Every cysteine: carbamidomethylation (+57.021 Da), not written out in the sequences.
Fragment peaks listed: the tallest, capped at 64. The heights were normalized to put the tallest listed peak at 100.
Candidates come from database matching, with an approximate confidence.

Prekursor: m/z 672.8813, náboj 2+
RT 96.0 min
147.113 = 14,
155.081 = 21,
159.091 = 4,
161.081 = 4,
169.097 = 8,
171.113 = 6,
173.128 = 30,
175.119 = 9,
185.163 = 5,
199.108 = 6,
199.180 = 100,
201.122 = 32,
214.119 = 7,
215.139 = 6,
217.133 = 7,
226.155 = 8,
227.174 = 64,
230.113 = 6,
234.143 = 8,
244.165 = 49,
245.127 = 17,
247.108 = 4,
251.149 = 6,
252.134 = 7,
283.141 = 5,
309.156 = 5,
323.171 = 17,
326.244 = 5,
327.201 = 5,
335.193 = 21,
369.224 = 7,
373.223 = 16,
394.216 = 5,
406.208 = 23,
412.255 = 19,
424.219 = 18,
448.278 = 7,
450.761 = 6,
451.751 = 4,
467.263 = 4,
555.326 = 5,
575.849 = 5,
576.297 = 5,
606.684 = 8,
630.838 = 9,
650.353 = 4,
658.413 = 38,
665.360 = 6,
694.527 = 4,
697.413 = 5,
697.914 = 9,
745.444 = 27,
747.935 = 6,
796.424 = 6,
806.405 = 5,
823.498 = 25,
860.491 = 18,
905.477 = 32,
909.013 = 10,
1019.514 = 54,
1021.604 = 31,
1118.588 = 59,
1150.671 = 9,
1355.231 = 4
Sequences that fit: {"LIVNCSPLLTSK": "99%"}
PTMs: only the fixed ones; Chemical formula: C59H105N15O18S; Theoretical neutral mass: 1343.7483 Da; Intensity explained: 47%; Cleavages seen: 9 of 11; Protein match: Putative pre-mRNA-splicing factor ATP-dependent RNA helicase DHX32 (Dhx32, Q8BZS9); Protein positions: 213-224; Taxon: Mus musculus; Measured neutral mass: 1343.748 Da; Stretches of unproven order: P7-L8
Assigned peaks:
147.113,y1
199.180,a2
214.119,int(VN)
215.139,int(LT)
227.174,b2
234.143,y2
326.244,b3
327.201,int(IVN)
335.193,y3
373.223,y7++
448.278,y4
658.413,y6
745.444,y7
905.477,y8
1019.514,y9
1118.588,y10

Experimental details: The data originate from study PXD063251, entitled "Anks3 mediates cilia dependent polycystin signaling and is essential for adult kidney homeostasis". Taxon: Mus musculus. The study asks how Anks3 mediates cilia-dependent polycystin signaling in the kidney. Anks3 was immunoprecipitated from primary kidney cell cultures of an inducible Pkd1 conditional mouse line, with (Pkd1 knockout) or without (wild type) in vitro doxycycline induction, three mice each. The Anks3 interactors and phosphorylation changes were compared by label-free proteomics. Experimental condition: strain: Pkd1 flox/flox; Pax8rtTA; TetOCre; material: primary kidney cell culture; extract: anti-Anks3 immunoprecipitate, 75 kDa gel band. Proteolytic enzyme: trypsin. Run on Q Exactive Plus.